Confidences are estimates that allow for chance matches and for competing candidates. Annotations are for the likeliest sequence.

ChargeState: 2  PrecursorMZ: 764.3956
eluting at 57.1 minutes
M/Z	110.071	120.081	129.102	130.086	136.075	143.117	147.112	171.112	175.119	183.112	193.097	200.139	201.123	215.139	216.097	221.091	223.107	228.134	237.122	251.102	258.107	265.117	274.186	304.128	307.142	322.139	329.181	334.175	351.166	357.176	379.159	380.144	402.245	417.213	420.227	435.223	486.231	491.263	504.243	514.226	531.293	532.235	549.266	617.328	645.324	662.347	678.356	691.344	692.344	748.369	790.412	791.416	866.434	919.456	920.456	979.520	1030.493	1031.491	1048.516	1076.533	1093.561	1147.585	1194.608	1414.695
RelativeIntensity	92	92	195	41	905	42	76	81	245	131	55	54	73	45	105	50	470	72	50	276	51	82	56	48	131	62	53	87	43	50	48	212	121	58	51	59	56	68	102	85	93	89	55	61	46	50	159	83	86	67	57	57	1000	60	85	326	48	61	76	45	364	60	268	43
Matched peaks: imm. F 120.081, imm. Y 136.075, a2 143.117, b2 171.112, y1 175.119, int. GY-CO 193.097, int. NL-CO 200.139, int. LT 215.139, int. TN 216.097, int. GY 221.091, int. NL 228.134, int. YT-CO 237.122, int. EQ 258.107, int. YT 265.117, y2 274.186, int. GYT-H2O 304.128, int. GYT 322.139, int. TNL 329.181, b3 334.175, int. EQV 357.176, int. YTN 379.159, y3 402.245, b4-H2O 417.213, b4 435.223, int. FEQV 504.243, y4 531.293, b5-NH3 532.235, b5 549.266, b6-NH3 645.324, b6 662.347, y5 678.356, y7 866.434, y8 979.520, y9-NH3 1076.533, y9 1093.561, y10 1194.608, y12 1414.695
Candidate: LGYTNLTSFEQVR
ID confidence: 0.99
Modified residues: none
Precursor error: +2.4 ppm
Matched intensity: 65%
Likely co-fragmented peptide: SYEVQEVAEALC[Carbamidomethyl]K, 2+, precursor 763.36. Ions: y1 147.112, b2 251.102, y2 307.142, b3 380.144, y3 420.227, y4 491.263, y6 691.344, y7 790.412, y8 919.456

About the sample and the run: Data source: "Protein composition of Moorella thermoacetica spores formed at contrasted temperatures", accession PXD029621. The biological material was derived from Moorella thermoacetica ATCC 39073. Conditions of this sample: strain: ATCC 39073; material: spores; treatment: sporulation at 55 °C; medium: meat liver agar; extract: total spore protein extract. Enzyme used for proteolysis: trypsin. Instrument: Exactive Plus (fragmentation by HCD).